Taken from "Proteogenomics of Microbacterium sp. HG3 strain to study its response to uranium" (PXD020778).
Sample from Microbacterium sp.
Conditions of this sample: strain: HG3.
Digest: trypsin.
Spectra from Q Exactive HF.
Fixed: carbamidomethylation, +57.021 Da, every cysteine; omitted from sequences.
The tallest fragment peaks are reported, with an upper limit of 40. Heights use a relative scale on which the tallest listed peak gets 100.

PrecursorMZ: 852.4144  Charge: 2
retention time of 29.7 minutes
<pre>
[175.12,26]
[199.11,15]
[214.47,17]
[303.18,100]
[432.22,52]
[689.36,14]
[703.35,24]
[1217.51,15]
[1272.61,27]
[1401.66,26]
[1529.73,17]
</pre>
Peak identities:
| m/z | ion |
|---|---|
| 175.12 | y1 |
| 303.18 | y2 |
| 432.22 | y3 |
| 703.35 | y5 |
| 199.11 | b2 |
| 1272.61 | b12 |
| 1401.66 | b13 |
| 1529.73 | b14 |
Leading candidate: TPASLSSELDRDEQR
How sure: strong, 90%
PTMs: none
Molecular formula: C68H114N22O29
Calculated mass: 1702.8122 Da
Mass error: +1.2 ppm
Cleavages seen: 5 of 14
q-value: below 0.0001
Precursor neutral mass: 1702.814 Da
Order taken from the database: T1-P2, A3-D10, R11-D12